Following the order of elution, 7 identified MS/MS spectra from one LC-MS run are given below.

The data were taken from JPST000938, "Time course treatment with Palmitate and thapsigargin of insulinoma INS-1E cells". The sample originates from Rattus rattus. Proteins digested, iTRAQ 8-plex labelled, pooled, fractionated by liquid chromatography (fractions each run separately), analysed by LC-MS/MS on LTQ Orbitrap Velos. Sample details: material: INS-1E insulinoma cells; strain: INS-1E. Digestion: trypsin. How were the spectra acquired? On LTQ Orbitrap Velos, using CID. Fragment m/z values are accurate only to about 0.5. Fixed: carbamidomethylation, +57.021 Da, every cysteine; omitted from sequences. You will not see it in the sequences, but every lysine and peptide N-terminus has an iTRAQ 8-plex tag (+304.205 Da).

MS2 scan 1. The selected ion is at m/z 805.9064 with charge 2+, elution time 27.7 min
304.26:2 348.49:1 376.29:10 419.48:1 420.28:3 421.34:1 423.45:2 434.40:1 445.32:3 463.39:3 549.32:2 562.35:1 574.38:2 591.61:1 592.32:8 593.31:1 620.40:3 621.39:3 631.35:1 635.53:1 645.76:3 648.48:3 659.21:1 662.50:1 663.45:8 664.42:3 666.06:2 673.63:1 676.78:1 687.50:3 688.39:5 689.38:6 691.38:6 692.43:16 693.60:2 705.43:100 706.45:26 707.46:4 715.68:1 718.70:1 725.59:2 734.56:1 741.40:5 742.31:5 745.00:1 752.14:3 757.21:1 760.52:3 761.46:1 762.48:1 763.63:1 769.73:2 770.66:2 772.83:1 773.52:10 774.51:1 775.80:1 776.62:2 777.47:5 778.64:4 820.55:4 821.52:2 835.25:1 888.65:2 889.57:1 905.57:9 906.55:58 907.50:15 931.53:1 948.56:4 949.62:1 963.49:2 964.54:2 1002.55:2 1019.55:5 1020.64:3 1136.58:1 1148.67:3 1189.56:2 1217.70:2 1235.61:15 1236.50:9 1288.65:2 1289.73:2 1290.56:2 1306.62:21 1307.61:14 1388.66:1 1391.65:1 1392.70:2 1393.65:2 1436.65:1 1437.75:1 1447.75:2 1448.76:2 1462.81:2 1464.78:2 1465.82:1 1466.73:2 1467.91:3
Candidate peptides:
- ASEAQDGPQTFR, very high
Modified residues: only the fixed ones; Formula: C61[13C]7H107N20[15N]O24; Matched intensity: 61%; From protein: Vacuolar ATPase assembly protein VMA22 (Ccdc115, F7FFC1)
Ions assigned:
m/z 304.26: y2-H2O
m/z 376.29: b1
m/z 445.32: b2-H2O
m/z 463.39: b2
m/z 592.32: b3
m/z 593.31: b3+i
m/z 648.48: y5
m/z 663.45: b4
m/z 664.42: b4+i
m/z 687.50: y6-H2O
m/z 688.39: y6-NH3
m/z 705.43: y6
m/z 706.45: y6+i
m/z 773.52: b5-H2O
m/z 820.55: y7
m/z 821.52: y7+i
m/z 906.55: b6
m/z 907.50: b6+i
m/z 948.56: y8
m/z 949.62: y8+i
m/z 963.49: b7
m/z 964.54: b7+i
m/z 1019.55: y9
m/z 1020.64: y9+i
m/z 1148.67: y10
m/z 1217.70: y11-H2O
m/z 1235.61: y11
m/z 1236.50: y11+i

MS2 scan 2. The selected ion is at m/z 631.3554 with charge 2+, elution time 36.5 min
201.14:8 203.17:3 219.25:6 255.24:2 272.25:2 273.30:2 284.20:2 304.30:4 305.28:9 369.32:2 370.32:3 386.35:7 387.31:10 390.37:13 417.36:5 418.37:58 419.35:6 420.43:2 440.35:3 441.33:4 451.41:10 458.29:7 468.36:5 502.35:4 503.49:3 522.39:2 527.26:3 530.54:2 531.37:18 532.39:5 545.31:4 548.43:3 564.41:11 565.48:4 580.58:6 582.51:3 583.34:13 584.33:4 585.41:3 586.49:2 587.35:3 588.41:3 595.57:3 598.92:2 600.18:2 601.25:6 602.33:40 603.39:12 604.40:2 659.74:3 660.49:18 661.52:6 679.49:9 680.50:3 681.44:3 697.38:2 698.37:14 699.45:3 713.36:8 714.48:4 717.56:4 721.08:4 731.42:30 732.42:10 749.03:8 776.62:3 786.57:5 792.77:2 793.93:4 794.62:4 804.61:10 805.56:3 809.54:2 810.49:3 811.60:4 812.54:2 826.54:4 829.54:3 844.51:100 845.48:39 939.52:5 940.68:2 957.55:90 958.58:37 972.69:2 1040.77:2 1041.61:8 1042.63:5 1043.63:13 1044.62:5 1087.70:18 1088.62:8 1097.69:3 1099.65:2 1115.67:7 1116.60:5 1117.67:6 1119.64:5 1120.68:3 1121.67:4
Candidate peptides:
- IIEGSPADR, very high
Modified residues: only the fixed ones; Formula: C47[13C]7H92N15[15N]O18; Matched intensity: 49%
Ions assigned:
m/z 272.25: y2-H2O
m/z 390.37: a1
m/z 418.37: b1
m/z 419.35: b1+i
m/z 440.35: y4-H2O
m/z 458.29: y4
m/z 531.37: b2
m/z 532.39: b2+i
m/z 545.31: y5
m/z 602.33: y6
m/z 603.39: y6+i
m/z 660.49: b3
m/z 661.52: b3+i
m/z 713.36: y7-H2O
m/z 714.48: y7-H2O+i
m/z 717.56: b4
m/z 731.42: y7
m/z 732.42: y7+i
m/z 786.57: b5-H2O
m/z 804.61: b5
m/z 805.56: b5+i
m/z 826.54: y8-H2O
m/z 844.51: y8
m/z 845.48: y8+i
m/z 972.69: b7
m/z 1087.70: b8
m/z 1088.62: b8+i

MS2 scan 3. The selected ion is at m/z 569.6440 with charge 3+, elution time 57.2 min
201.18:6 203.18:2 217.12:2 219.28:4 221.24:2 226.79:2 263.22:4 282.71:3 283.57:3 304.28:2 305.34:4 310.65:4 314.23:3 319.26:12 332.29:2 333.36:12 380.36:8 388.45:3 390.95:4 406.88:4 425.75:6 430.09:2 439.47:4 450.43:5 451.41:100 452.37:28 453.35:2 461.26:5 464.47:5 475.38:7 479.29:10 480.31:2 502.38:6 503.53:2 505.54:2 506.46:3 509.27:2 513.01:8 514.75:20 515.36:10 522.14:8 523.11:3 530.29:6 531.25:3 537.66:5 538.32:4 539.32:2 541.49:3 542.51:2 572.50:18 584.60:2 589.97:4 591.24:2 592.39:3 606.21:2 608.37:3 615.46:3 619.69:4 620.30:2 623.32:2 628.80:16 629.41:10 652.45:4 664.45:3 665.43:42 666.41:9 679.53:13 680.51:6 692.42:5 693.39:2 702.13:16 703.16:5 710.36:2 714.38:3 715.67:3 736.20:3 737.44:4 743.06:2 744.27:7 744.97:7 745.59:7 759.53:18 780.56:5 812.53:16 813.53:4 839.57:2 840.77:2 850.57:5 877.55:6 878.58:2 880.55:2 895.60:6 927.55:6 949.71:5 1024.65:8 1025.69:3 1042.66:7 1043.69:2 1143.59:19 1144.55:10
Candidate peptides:
- M[Oxidation]NVFDTDLK, very high
Modified residues: oxidation on M1; Formula: C61[13C]14H123N17[15N]2O23S; Matched intensity: 45%; From protein: Sarcoplasmic/endoplasmic reticulum calcium ATPase 3 (Atp2a3, P18596)
Ions assigned:
m/z 333.36: b3^2
m/z 451.41: y1
m/z 514.75: b6^2
m/z 572.50: b7^2
m/z 628.80: b8^2 or y8^2
m/z 665.43: b3
m/z 666.41: b3+i
m/z 679.53: y3
m/z 680.51: y3+i
m/z 780.56: y4
m/z 812.53: b4
m/z 813.53: b4+i
m/z 895.60: y5
m/z 927.55: b5
m/z 1042.66: y6
m/z 1043.69: y6+i
m/z 1143.59: b7
m/z 1144.55: b7+i

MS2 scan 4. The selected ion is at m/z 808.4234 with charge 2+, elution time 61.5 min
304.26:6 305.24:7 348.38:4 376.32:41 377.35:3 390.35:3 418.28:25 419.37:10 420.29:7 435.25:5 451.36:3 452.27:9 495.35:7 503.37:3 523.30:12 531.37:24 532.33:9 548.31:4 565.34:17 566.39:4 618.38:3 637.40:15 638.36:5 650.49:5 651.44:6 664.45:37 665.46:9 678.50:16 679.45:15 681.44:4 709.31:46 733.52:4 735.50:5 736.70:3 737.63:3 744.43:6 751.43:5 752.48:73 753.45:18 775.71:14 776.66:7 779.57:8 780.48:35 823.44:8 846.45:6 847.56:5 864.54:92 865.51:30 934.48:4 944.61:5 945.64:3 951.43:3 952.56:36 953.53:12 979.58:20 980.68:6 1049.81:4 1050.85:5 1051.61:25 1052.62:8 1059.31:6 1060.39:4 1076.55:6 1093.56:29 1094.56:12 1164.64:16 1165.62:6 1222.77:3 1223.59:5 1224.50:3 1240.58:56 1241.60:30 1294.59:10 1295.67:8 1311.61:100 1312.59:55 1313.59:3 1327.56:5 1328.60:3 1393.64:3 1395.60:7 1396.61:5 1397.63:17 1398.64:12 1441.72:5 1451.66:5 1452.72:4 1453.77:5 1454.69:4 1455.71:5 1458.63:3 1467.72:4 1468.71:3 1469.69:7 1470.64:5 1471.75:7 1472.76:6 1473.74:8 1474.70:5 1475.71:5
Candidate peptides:
- AFNDAEVLYNR, very high
Modified residues: only the fixed ones; Formula: C65[13C]7H110N19[15N]O22; Matched intensity: 53%; From protein: Structural maintenance of chromosomes protein 6 (Smc6, D4AB26)
Ions assigned:
m/z 348.38: a1
m/z 376.32: b1
m/z 377.35: b1+i
m/z 435.25: y3-NH3
m/z 452.27: y3
m/z 495.35: a2
m/z 523.30: b2
m/z 548.31: y4-NH3
m/z 565.34: y4
m/z 566.39: y4+i
m/z 637.40: b3
m/z 638.36: b3+i
m/z 664.45: y5
m/z 665.46: y5+i
m/z 735.50: b4-NH3
m/z 736.70: b4-NH3+i
m/z 752.48: b4
m/z 753.45: b4+i
m/z 823.44: b5
m/z 846.45: y7-H2O
m/z 864.54: y7
m/z 865.51: y7+i
m/z 934.48: b6-H2O
m/z 952.56: b6
m/z 953.53: b6+i
m/z 979.58: y8
m/z 980.68: y8+i
m/z 1051.61: b7
m/z 1052.62: b7+i
m/z 1076.55: y9-NH3
m/z 1093.56: y9
m/z 1094.56: y9+i
m/z 1164.64: b8
m/z 1165.62: b8+i
m/z 1223.59: y10-NH3
m/z 1224.50: y10-NH3+i
m/z 1240.58: y10
m/z 1241.60: y10+i
m/z 1441.72: b10

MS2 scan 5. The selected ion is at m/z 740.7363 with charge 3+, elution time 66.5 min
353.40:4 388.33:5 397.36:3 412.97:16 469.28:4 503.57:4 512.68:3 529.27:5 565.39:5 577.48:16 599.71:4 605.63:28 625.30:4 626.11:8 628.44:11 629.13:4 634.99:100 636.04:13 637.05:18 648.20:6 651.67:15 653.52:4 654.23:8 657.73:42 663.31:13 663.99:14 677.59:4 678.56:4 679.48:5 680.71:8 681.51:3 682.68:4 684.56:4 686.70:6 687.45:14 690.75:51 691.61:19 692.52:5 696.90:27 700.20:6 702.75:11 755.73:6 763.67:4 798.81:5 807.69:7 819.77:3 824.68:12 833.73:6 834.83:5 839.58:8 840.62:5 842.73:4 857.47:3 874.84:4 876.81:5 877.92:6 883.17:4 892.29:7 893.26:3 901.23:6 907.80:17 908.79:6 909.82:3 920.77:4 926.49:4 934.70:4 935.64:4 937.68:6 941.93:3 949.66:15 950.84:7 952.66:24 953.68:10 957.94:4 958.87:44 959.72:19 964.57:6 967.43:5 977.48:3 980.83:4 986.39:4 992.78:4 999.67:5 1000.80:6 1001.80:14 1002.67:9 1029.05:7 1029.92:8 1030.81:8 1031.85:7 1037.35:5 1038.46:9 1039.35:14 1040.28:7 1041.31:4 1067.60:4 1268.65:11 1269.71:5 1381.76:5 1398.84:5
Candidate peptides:
- TFRDISEDLKSSVD, very high
Modified residues: only the fixed ones; Formula: C82[13C]14H158N24[15N]2O33; Matched intensity: 26%
Ions assigned:
m/z 412.97: b4^2
m/z 577.48: b7^2
m/z 626.11: b8-H2O^2
m/z 634.99: b8^2
m/z 824.68: b4
m/z 839.58: y5
m/z 840.62: y5+i
m/z 907.80: b10^2
m/z 937.68: b5
m/z 952.66: y6
m/z 953.68: y6+i
m/z 1067.60: y7
m/z 1268.65: b8
m/z 1269.71: b8+i
m/z 1381.76: b9

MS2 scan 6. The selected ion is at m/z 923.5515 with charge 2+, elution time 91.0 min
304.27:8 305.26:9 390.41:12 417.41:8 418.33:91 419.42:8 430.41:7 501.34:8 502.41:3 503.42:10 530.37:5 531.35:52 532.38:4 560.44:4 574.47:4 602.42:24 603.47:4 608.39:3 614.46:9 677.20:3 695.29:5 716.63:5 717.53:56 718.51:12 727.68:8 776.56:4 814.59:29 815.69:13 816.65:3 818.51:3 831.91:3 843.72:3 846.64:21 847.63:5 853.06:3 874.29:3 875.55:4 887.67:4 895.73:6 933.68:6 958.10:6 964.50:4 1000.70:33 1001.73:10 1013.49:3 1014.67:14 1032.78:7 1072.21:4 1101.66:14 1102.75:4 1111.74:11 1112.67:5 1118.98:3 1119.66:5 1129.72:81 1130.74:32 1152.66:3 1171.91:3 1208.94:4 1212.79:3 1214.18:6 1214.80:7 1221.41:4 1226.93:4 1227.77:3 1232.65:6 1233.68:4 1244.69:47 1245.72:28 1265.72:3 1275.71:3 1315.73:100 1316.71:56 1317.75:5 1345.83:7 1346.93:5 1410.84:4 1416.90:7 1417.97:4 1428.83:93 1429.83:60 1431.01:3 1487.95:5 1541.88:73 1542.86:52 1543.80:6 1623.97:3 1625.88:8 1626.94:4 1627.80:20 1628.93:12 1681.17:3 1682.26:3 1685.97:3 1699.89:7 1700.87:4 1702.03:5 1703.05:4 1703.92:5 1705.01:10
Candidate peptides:
- LIADESVSLLAAALR, very high
Modified residues: only the fixed ones; Formula: C75[13C]7H144N21[15N]O25; Matched intensity: 72%; From protein: Monofunctional C1-tetrahydrofolate synthase, mitochondrial (Mthfd1l, B2GUZ3)
Ions assigned:
m/z 390.41: a1
m/z 418.33: b1
m/z 419.42: b1+i
m/z 430.41: y4
m/z 501.34: y5
m/z 502.41: y5+i
m/z 503.42: a2
m/z 531.35: b2
m/z 532.38: b2+i
m/z 574.47: a3
m/z 602.42: b3
m/z 603.47: b3+i
m/z 614.46: y6
m/z 717.53: b4
m/z 718.51: b4+i
m/z 814.59: y8
m/z 815.69: y8+i
m/z 818.51: a5
m/z 846.64: b5
m/z 847.63: b5+i
m/z 933.68: b6
m/z 1000.70: y10
m/z 1001.73: y10+i
m/z 1014.67: b7-H2O
m/z 1101.66: b8-H2O
m/z 1102.75: b8-H2O+i
m/z 1111.74: y11-H2O
m/z 1119.66: b8
m/z 1129.72: y11
m/z 1130.74: y11+i
m/z 1214.80: b9-H2O
m/z 1232.65: b9
m/z 1233.68: b9+i
m/z 1244.69: y12
m/z 1245.72: y12+i
m/z 1315.73: y13
m/z 1316.71: y13+i
m/z 1345.83: b10
m/z 1346.93: b10+i
m/z 1410.84: y14-H2O
m/z 1416.90: b11
m/z 1417.97: b11+i
m/z 1428.83: y14
m/z 1429.83: y14+i
m/z 1487.95: b12

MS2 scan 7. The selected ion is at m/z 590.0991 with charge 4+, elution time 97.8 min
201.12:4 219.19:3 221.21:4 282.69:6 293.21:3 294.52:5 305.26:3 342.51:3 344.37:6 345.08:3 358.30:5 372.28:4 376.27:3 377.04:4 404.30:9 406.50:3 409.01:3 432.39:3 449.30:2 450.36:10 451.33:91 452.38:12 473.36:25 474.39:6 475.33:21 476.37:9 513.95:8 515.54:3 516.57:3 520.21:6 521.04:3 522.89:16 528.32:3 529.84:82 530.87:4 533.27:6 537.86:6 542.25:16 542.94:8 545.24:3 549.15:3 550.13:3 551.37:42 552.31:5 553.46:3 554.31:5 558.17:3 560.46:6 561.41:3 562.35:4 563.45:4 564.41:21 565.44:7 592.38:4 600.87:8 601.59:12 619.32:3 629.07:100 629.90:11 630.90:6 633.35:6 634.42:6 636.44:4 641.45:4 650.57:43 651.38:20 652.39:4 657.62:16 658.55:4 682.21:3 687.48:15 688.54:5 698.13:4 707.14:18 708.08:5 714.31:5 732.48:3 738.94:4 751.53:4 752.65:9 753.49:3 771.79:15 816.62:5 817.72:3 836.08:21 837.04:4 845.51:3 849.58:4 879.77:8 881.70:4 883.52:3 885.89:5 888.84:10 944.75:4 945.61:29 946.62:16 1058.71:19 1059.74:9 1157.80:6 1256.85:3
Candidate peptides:
- VAIVEELVVGYETSLK, very high
Modified residues: only the fixed ones; Formula: C94[13C]14H181N23[15N]2O32; Matched intensity: 68%; From protein: N(alpha)-acetyltransferase 15, NatA auxiliary subunit (Naa15, D3ZD89)
Ions assigned:
m/z 376.27: a1
m/z 404.30: b1
m/z 451.33: y1
m/z 452.38: y1+i
m/z 473.36: b6^2
m/z 475.33: b2
m/z 476.37: b2+i
m/z 522.89: y6^2
m/z 529.84: b7^2
m/z 551.37: y7^2
m/z 560.46: a3
m/z 564.41: y2
m/z 565.44: y2+i
m/z 600.87: y8^2
m/z 629.07: b9^2
m/z 650.57: y9^2
m/z 657.62: b10^2
m/z 687.48: b4
m/z 688.54: b4+i
m/z 707.14: y10^2
m/z 738.94: b11^2
m/z 752.65: y4
m/z 753.49: y4+i
m/z 771.79: y11^2
m/z 816.62: b5
m/z 817.72: b5+i
m/z 836.08: y12^2
m/z 945.61: b6
m/z 946.62: b6+i
m/z 1058.71: b7
m/z 1059.74: b7+i
m/z 1157.80: b8
m/z 1256.85: b9